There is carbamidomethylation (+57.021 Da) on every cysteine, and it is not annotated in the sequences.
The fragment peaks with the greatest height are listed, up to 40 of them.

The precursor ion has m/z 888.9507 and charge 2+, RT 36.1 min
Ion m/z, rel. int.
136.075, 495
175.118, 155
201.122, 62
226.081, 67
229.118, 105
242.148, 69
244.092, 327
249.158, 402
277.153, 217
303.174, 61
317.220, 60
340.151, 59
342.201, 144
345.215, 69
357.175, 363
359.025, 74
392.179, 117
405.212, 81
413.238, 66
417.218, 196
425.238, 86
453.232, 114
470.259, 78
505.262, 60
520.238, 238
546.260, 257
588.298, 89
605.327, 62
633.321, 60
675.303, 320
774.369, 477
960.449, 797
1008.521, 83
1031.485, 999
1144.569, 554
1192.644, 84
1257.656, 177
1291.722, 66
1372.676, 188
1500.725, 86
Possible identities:
* YLQDLLAWVEENQR (99%)
PTMs: none; Theoretical neutral mass: 1775.8842 Da; Error: +1.5 ppm; Intensity explained: 87%; Cleavages seen: 12 of 13; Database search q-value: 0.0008; Protein: Plectin (Plec, Q9QXS1); Protein's organism: Mus musculus; Measured neutral mass: 1775.887 Da
Assignments: imm. Y at 136.075, y1 at 175.118, internal DL-CO at 201.122, internal DL at 229.118, internal LQ at 242.148, internal QD at 244.092, a2 at 249.158, b2 at 277.153, y2 at 303.174, internal DLL at 342.201, internal LQD at 357.175, b3 at 405.212, internal DLLA at 413.238, y3 at 417.218, internal LQDL at 470.259, b4 at 520.238, y4 at 546.260, a5 at 605.327, b5 at 633.321, y5 at 675.303, y6 at 774.369, y7 at 960.449, y8 at 1031.485, y9 at 1144.569, y10 at 1257.656, y11 at 1372.676, y12 at 1500.725

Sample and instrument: The sample was sourced from Mus musculus. Recorded for this sample: strain: C2C12; material: differentiated myotubes, mitochondrial fraction; treatment: pulsed SILAC heavy arginine and lysine; time: 7 hours labelling. The enzyme used for digestion was trypsin. How were the spectra acquired? On Q Exactive, using HCD.